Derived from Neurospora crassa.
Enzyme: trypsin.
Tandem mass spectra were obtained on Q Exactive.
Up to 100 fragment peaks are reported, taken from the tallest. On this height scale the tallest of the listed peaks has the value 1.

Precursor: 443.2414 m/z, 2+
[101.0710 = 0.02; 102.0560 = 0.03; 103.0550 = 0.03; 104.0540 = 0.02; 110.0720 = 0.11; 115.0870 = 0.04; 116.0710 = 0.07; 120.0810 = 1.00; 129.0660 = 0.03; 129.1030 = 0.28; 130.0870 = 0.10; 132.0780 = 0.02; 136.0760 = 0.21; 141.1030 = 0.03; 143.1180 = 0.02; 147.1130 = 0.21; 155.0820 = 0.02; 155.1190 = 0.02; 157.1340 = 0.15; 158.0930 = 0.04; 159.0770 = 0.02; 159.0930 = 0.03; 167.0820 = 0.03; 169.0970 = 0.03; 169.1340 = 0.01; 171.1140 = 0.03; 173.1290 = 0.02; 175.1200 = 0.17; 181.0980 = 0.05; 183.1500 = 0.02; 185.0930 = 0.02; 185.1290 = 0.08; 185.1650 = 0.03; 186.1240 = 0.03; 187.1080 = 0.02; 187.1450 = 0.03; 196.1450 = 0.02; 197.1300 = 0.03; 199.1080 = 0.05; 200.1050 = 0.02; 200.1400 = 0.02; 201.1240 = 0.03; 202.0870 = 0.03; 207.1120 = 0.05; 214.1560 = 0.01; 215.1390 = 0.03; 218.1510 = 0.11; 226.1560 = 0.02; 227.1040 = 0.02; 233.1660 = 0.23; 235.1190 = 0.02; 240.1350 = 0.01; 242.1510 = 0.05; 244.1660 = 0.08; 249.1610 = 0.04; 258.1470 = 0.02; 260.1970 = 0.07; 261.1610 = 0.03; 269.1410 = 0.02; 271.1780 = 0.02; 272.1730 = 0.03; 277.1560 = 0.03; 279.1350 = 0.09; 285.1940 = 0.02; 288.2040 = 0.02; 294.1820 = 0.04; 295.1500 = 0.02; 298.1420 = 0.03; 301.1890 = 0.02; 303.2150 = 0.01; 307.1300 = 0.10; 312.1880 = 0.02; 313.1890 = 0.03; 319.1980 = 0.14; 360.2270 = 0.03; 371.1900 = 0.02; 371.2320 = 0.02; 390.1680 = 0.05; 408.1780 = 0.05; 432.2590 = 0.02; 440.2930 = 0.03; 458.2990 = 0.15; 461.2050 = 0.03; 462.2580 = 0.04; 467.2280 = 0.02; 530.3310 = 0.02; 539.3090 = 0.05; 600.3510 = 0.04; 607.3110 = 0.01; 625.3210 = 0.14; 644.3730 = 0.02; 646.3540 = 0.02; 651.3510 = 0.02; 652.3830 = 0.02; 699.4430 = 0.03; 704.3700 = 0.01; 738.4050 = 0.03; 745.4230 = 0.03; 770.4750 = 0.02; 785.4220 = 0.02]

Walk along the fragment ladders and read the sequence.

The precursor, m/z 443.2414 with charge state 2+, has neutral mass 884.468 Da.

y series, C-terminal end first, starting from the mass of water plus a proton (19.018):
y1 147.1130: +128.0952 = K
y2 218.1510: +71.0380 = A
y3 319.1980: +101.0470 = T
y4 462.2580: +143.0600 = E(+14.02)
y5 625.3210: +163.0630 = Y
y6 738.4050: +113.0840 = L/I
What remains between the final y ion and the whole peptide (MH+)? 147.07 = F

The peptide assignment is FLYE[Methyl]TAK, for which the calculated mass is 884.464 Da. Telling L from I takes more than these masses.

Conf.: fairly confident, 90%
Explained peaks:
  147.1130 y1
  218.1510 y2
  319.1980 y3
  462.2580 y4
  625.3210 y5
  738.4050 y6
  261.1610 b2
  129.1030 y1-18
  130.0870 y1-17
  200.1400 y2-18
  201.1240 y2-17
  301.1890 y3-18
  607.3110 y5-18
  233.1660 a2
  249.1610 int. LY-28
  277.1560 int. LY
  279.1350 int. YE[Methyl]-28
  307.1300 int. YE[Methyl]
  390.1680 int. YE[Methyl]T-18
  408.1780 int. YE[Methyl]T
  120.0810 imm F
  136.0760 imm Y